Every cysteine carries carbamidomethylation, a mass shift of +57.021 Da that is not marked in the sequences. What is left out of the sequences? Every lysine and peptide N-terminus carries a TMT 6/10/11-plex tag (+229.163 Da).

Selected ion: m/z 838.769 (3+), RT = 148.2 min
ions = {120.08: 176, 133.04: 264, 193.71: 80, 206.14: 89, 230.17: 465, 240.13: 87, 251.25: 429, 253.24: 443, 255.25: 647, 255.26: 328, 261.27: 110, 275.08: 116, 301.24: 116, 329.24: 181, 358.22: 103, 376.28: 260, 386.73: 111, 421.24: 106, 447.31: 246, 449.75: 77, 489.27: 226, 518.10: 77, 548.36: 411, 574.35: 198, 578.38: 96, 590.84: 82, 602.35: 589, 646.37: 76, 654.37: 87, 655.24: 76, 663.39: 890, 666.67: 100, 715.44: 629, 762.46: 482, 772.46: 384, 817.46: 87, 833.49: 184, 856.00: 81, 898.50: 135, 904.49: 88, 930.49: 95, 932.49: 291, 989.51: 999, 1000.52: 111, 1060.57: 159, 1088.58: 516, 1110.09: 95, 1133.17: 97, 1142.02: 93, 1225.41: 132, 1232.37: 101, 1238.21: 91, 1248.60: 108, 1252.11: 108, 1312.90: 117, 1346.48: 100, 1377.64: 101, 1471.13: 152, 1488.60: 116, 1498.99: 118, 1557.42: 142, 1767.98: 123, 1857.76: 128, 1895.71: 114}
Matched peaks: immonium F = 120.08, immonium C(cam) = 133.04, cleaved tag = 230.17, internal GCG = 275.08, a1 = 301.24, b1 = 329.24, y1 = 376.28, y2 = 447.31, b2 = 489.27, y3 = 548.36, a3 = 574.35, b3 = 602.35, y4-NH3 = 646.37, y4 = 663.39, b4 = 715.44, y5 = 762.46, b5 = 772.46, y6 = 833.49, a6 = 904.49, b6 = 932.49, b7 = 989.51, b8 = 1088.58, b9 = 1248.60
Sequences that fit: {"VCLLGCGVCTGFGAAVN[Deamidated]TAK": "high, 99%"}
PTMs: deamidation on N17
Formula: C102[13C]8H182N26[15N]2O32S3
Theoretical neutral mass: 2513.2846 Da
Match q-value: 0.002
Observed mass: 2513.285 Da
Residues the ladder does not order: T10-A14

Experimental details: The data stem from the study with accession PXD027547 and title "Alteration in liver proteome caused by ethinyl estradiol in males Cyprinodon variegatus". Species: Cyprinodon variegatus. Sample conditions: run type: fraction series; material: liver; sex: male; TMT mix: 5 ethinyl estradiol 100 ng/L pools and 5 solvent control (DMSO) pools; time: 7 days exposure. Proteolytic enzyme: trypsin. Which instrument? LTQ Orbitrap Elite.